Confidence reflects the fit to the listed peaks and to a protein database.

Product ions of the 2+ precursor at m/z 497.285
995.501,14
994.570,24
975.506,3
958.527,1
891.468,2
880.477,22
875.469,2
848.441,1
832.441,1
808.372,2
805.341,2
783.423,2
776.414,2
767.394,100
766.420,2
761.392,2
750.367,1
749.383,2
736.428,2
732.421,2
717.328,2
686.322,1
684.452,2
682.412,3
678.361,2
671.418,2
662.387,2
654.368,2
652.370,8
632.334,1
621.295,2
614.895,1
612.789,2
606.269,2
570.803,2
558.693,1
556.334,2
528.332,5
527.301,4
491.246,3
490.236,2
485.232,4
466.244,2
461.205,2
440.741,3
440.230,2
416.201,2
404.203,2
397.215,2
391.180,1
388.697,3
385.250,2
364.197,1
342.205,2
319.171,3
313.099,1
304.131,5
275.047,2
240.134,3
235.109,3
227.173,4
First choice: LIDK[hydroxyisobutyryl]YQK
Estimated probability: 65%
Alternatives: IIDFGLSTK (confidence 20%)
The evidence is split between these peptides.
Fragment ions, assuming the first:
ion	m/z
b2	227.173
b3	342.205
y6++	440.741
b4	556.334
y4	652.370
y5-H2O	749.383
y5-NH3	750.367
y5	767.394
y6	880.477

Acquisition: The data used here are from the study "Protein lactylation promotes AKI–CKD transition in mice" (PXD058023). The sample is from Mus musculus. Recorded for this sample: material: kidney. Proteolysis: trypsin. Instrument of acquisition: timsTOF Pro. Multiply charged fragments may be listed at their singly charged m/z, since the data were charge-deconvoluted.